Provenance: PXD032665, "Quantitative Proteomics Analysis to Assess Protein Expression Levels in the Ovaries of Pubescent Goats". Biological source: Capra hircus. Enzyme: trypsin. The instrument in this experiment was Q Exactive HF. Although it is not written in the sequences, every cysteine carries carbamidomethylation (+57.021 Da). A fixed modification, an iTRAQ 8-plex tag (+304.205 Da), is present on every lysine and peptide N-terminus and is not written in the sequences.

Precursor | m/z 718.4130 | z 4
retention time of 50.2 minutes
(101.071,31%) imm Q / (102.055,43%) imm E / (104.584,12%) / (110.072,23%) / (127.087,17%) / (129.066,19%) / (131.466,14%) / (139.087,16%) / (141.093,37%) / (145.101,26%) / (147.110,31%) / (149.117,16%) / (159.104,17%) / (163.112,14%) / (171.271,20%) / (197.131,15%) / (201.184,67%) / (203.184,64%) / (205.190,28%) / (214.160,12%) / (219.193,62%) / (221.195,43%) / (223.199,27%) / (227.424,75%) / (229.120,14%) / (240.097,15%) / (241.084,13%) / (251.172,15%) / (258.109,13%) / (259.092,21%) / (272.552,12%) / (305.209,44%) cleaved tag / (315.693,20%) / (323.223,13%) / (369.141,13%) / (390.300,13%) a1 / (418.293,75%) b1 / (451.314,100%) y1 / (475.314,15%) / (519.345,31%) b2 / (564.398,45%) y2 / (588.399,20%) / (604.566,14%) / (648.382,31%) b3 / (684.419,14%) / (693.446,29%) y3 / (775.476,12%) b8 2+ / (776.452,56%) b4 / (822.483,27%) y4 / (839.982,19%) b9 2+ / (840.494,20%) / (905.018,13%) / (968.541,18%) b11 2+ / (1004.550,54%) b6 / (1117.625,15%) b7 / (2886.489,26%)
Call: LTEQLDLKEEQIEELK [confident, 99%]
Modifications: only the fixed ones
Formula: C106[13C]21H216N29[15N]3O41
Precursor mass error: -6.5 ppm
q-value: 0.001
Order not shown by the fragments: L5-D6, E10-Q11